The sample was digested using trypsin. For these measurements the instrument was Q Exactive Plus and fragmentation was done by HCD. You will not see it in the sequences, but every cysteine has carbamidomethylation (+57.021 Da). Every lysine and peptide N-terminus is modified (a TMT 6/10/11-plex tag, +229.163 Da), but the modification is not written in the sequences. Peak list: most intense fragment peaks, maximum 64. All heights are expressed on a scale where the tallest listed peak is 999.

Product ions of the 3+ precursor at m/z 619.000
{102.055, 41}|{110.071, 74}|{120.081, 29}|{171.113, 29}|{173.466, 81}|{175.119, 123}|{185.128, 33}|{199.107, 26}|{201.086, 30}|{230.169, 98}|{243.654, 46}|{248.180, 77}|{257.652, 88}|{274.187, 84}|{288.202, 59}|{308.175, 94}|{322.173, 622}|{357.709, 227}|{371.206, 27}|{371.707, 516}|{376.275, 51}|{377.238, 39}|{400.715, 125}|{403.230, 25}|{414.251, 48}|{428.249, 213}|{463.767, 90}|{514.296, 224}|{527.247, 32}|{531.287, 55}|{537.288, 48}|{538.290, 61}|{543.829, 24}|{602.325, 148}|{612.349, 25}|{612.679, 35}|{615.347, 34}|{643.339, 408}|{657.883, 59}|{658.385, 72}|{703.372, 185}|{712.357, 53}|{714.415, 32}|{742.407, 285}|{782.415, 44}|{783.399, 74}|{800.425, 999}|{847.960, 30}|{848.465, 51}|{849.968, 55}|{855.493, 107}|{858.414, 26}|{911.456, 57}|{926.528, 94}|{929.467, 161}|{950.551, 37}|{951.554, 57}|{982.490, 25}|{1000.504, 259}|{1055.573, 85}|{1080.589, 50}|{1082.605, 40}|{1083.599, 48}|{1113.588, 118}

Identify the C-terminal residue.
Arginine, symbol R.

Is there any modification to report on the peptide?
Nope.

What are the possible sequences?
FHEVLAEPTAQEVR
P(correct): 99%

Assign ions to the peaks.
  102.06 imm(E)
  110.07 imm(H)
  120.08 imm(F)
  171.11 internal-PT-CO
  175.12 y1
  185.13 internal-LA
  199.11 internal-PT
  201.09 internal-AE
  230.17 cleaved tag
  257.65 b2++
  274.19 y2
  322.17 b3++
  371.71 b4++
  377.24 b1
  400.72 y7++
  403.23 y3
  428.25 b5++
  463.77 b6++
  514.30 b2
  527.25 internal-PTAQE
  531.29 y4
  602.33 y5
  615.35 a3
  643.34 b3
  703.37 y6
  714.42 a4
  742.41 b4
  782.42 y7-H2O
  783.40 y7-NH3
  800.43 y7
  855.49 b5
  911.46 y8-H2O
  926.53 b6
  929.47 y8
  982.49 y9-H2O
  1000.50 y9
  1055.57 b7
  1113.59 y10

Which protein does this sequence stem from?
Uncharacterized protein (CTHT_0071330, G0SFM0, Chaetomium thermophilum), residues 66 to 79.